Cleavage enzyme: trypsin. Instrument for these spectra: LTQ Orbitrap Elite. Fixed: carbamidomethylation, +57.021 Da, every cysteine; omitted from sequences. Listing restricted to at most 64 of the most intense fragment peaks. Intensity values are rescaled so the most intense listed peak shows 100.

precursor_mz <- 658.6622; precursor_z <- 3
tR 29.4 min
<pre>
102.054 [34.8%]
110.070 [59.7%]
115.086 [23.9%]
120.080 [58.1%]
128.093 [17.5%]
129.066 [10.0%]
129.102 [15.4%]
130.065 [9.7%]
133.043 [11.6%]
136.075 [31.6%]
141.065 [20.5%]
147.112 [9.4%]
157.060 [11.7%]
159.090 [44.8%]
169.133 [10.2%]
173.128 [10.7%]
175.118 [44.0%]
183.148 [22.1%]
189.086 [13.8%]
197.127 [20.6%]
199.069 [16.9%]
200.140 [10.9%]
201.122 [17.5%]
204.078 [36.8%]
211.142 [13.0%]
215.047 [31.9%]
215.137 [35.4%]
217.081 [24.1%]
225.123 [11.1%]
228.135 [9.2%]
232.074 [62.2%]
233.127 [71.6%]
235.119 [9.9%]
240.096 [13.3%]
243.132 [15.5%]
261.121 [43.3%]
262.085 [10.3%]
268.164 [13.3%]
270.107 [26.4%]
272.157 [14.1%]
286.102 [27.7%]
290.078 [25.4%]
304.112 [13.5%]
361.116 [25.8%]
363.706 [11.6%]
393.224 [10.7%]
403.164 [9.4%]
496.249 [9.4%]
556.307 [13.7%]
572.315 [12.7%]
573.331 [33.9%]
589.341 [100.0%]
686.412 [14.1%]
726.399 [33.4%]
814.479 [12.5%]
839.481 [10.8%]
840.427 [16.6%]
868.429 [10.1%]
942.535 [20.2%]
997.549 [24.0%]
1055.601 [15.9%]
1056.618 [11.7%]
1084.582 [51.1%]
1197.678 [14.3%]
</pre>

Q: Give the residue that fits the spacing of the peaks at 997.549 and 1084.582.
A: Subtraction gives 87.033, which matches the residue mass of serine (S) (87.032).

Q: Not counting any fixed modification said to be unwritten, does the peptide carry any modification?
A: No, nothing to report.

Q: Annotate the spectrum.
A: [(175.12, "y1 +R"), (393.22, "y3 +AF"), (589.34, "y5 +PV"), (726.40, "y6 +H"), (363.71, "y6++"), (839.48, "y7 +I"), (997.55, "y9 +GT"), (1084.58, "y10 +S"), (1197.68, "y11 +L"), (232.07, "b2 +AC"), (361.12, "b3 +E"), (572.32, "y5-NH3"), (204.08, "a2"), (268.16, "int(PVA)"), (272.16, "int(GTI)"), (286.10, "int(SSE-H2O)"), (304.11, "int(SSE)"), (403.16, "int(CEL)"), (102.05, "imm. E"), (110.07, "imm. H"), (120.08, "imm. F"), (133.04, "imm. C(cam)")]

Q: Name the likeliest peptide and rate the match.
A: ACELSSELSGTIHPVAFR
Estimated confidence: near certain
Alternative assignments: none